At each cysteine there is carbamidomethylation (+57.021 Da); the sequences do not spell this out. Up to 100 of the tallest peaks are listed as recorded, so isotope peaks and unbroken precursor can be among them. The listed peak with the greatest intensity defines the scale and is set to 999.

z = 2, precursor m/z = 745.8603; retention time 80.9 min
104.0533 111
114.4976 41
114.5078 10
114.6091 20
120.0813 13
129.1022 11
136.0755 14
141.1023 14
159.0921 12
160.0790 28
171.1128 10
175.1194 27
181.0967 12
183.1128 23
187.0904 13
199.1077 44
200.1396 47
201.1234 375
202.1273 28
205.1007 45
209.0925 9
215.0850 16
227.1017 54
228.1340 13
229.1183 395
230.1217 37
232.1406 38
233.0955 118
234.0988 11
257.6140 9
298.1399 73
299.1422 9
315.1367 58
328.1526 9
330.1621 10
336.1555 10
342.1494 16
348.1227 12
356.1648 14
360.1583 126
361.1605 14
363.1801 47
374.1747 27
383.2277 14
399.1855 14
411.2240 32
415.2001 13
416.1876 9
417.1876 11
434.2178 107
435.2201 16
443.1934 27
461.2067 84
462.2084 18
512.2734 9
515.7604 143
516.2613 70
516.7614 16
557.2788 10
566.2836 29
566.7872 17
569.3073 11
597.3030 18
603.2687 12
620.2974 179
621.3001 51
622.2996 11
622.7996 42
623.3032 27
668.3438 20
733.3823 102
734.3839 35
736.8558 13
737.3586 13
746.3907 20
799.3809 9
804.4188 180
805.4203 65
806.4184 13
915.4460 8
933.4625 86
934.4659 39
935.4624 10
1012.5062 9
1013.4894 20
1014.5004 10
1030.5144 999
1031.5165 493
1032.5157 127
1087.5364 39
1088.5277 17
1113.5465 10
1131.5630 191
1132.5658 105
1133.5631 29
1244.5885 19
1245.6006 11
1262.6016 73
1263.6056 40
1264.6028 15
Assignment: DLMTPEALWAMGR (secure)
PTMs: none
Monoisotopic mass: 1489.7058 Da
Matched intensity: 91%
From protein: Prolyl oligopeptidase family protein (PBR_2222, D8DWZ4)
Protein positions: 12-24
Taxon: Segatella baroniae
Observed mass: 1489.706 Da
Fragment ions: 104.0533 Imm-M | 159.0921 Imm-W | 171.1128 int. TP-CO | 175.1194 y(1) | 181.0967 int. TP-H2O | 199.1077 int. TP | 201.1234 a(2) | 202.1273 a(2) 13C | 205.1007 int. MT-CO | 209.0925 int. PE-H2O | 215.0850 int. MT-H2O | 227.1017 int. PE | 229.1183 b(2) | 230.1217 b(2) 13C | 232.1406 y(2) | 233.0955 int. MT | 234.0988 int. MT 13C | 298.1399 int. PEA | 299.1422 int. PEA 13C | 328.1526 int. TPE | 342.1494 b(3)-H2O | 360.1583 b(3) | 361.1605 b(3) 13C | 363.1801 y(3) | 399.1855 int. TPEA | 411.2240 int. PEAL | 417.1876 y(4)-NH3 | 434.2178 y(4) | 435.2201 y(4) 13C | 443.1934 b(4)-H2O | 461.2067 b(4) | 462.2084 b(4) 13C | 515.7604 y(9)(2+) | 516.2613 y(9)(2+) 13C | 516.7614 y(9)(2+) 13C2 | 557.2788 y(10)-H2O(2+) | 566.2836 y(10)(2+) | 566.7872 y(10)(2+) 13C | 597.3030 int. PEALW | 603.2687 y(5)-NH3 | 620.2974 y(5) | 621.3001 y(5) 13C | 622.2996 y(5) 13C2 | 622.7996 y(11)-H2O(2+) | 623.3032 y(11)-H2O(2+) 13C | 668.3438 int. PEALWA | 733.3823 y(6) | 734.3839 y(6) 13C | 736.8558 parent-H2O(2+) | 737.3586 parent-H2O(2+) 13C | 804.4188 y(7) | 805.4203 y(7) 13C | 806.4184 y(7) 13C2 | 915.4460 y(8)-H2O | 933.4625 y(8) | 934.4659 y(8) 13C | 935.4624 y(8) 13C2 | 1012.5062 y(9)-H2O | 1013.4894 y(9)-NH3 | 1014.5004 y(9)-NH3 13C | 1030.5144 y(9) | 1031.5165 y(9) 13C | 1032.5157 y(9) 13C2 | 1113.5465 y(10)-H2O | 1131.5630 y(10) | 1132.5658 y(10) 13C | 1133.5631 y(10) 13C2 | 1244.5885 y(11)-H2O | 1245.6006 y(11)-H2O 13C | 1262.6016 y(11) | 1263.6056 y(11) 13C | 1264.6028 y(11) 13C2

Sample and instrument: Origin (species): Segatella baroniae B14. The sample: strain: B14; material: cells; medium: M2-B. Peptides were produced with trypsin as the protease. Fragmentation was carried out by HCD, with Q Exactive HF as the instrument.